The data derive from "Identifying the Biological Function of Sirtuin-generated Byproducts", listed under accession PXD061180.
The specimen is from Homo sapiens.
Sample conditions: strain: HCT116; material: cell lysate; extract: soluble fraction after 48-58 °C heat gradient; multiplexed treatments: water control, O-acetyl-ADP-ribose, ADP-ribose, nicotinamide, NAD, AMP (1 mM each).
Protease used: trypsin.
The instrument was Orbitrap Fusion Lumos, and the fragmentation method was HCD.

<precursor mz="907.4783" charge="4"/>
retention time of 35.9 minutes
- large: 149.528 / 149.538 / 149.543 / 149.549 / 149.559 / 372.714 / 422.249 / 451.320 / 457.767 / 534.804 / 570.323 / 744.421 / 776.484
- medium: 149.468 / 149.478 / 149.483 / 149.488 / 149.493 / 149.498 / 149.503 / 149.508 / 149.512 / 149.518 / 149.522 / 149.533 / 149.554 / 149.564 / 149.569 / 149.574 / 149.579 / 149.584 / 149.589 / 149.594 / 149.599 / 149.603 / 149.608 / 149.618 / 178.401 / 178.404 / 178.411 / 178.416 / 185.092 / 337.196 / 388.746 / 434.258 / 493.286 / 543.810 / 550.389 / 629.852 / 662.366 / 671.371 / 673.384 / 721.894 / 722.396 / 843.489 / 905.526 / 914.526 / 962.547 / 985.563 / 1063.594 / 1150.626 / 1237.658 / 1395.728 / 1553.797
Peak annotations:
- 451.320: y1 +K(tmtpro)
- 550.389: y2 +V
- 776.484: y4 +PE
- 388.746: y4²⁺
- 905.526: y5 +E
- 962.547: y6 +G
- 1063.594: y7 +T
- 1150.626: y8 +S
- 1237.658: y9 +S
- 1395.728: y11 +SA
- 1553.797: y13 +SA
- 434.258: b1 +(tmtpro)-E
- 673.384: b4 +PAA
- 744.421: b5 +A
- 843.489: b6 +V
- 914.526: b7 +A
- 985.563: b8 +A
Interpretation: (tmtpro)-EPAAAVAATATTTPATATTASASASSTGEPEVK(tmtpro) (confidence 0.99)
Elemental formula: C141[13C]14H258N36[15N]4O58
Calculated monoisotopic mass: 3625.8820 Da
Error: +0.6 ppm
Backbone bonds with an ion: 16 of 32
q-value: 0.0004
From protein: Forkhead box protein K1 (FOXK1, P85037)
Position in protein: 671-703
Taxon: Homo sapiens
Observed mass: 3625.884 Da
Order not fixed by the main ion series: P2-A4, T9-A20, S21-A22, S23-A24, P30-E31